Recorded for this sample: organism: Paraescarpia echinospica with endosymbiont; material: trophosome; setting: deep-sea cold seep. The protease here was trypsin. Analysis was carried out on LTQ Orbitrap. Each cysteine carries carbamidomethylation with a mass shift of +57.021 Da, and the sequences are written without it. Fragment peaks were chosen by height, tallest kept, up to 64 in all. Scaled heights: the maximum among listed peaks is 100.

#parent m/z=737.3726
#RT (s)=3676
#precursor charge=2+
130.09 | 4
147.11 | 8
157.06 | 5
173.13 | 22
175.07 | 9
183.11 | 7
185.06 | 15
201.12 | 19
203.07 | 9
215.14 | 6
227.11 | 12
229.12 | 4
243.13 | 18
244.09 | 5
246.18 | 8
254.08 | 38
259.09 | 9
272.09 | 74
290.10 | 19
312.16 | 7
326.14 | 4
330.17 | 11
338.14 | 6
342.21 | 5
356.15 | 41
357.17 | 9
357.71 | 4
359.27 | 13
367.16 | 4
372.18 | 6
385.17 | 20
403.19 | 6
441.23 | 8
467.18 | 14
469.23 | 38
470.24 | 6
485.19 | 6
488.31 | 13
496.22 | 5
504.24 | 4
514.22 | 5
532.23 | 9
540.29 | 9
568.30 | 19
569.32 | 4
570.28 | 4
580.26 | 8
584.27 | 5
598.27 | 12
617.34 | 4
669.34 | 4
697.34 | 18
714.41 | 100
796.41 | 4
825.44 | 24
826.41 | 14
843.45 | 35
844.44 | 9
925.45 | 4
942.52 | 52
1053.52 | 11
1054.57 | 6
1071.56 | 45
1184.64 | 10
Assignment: DSSLEVEPEELVK, probability 0.99
Modified residues: none
Formula: C63H104N14O26
Calculated mass: 1472.7246 Da
Share of listed intensity explained: 75%
Backbone bonds with an ion: 11 of 12
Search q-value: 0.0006
Residues the ladder does not order: D1-S2
Matched peaks:
y6+ 714.41
b3-H2O+ 272.09
y8+ 942.52
y9+ 1071.56
int EPE 356.15
int PEEL 469.23
y7+ 843.45
y7-H2O+ 825.44
int SL-CO 173.13
b4-H2O+ 385.17
b3+ 290.10
int PEELV 568.30
int SL 201.12
int LE 243.13
b2-H2O+ 185.06
y7-NH3+ 826.41
y4+ 488.31
y3+ 359.27
int SLE 330.17
y10+ 1184.64
b5+ 532.23
a2+ 175.07
int EE 259.09
b2+ 203.07
y2+ 246.18
y1+ 147.11
int SLE-H2O 312.16
int SL-H2O 183.11
b4+ 403.19
int LE-CO 215.14
int EEL 372.18
b5-H2O+ 514.22
int EV 229.12
y1-NH3+ 130.09
y6++ 357.71
y5+ 617.34